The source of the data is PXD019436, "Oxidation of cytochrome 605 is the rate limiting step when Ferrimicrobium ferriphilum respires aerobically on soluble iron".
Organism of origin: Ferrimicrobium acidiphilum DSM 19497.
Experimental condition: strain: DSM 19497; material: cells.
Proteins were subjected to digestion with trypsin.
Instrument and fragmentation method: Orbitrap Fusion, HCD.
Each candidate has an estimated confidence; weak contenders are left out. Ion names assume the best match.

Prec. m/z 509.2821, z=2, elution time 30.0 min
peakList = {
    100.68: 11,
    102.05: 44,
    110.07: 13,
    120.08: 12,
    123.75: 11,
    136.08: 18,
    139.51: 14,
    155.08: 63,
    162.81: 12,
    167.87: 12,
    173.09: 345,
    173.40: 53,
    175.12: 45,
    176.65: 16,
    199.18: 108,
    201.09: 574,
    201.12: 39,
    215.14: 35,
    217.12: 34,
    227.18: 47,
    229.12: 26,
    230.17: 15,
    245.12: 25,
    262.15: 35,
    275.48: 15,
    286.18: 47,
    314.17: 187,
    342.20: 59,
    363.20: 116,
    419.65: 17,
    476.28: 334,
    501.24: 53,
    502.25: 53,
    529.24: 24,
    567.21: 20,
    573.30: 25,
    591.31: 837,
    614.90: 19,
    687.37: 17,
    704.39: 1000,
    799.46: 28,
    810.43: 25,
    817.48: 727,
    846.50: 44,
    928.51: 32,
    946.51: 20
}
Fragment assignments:
- 175.12: y1 +R
- 262.15: y2 +S
- 363.20: y3 +T
- 476.28: y4 +L
- 591.31: y5 +D
- 704.39: y6 +L
- 817.48: y7 +I
- 946.51: y8 +E
- 201.09: b2 +AE
- 314.17: b3 +I
- 245.12: y2-NH3
- 573.30: y5-H2O
- 687.37: y6-NH3
- 799.46: y7-H2O
- 928.51: y8-H2O
- 173.09: a2
- 286.18: a3
- 199.18: int IL-CO
- 201.12: int LD-CO
- 215.14: int LT
- 227.18: int IL
- 229.12: int LD
- 342.20: int ILD
- 102.05: immonium E
Top candidate: AEILDLTSR
Posterior probability: 99%
Other possibilities: nothing close
Mods: none
Precursor mass error: -0.6 ppm
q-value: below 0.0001
Organism: Ferrimicrobium acidiphilum
Order taken from the database: none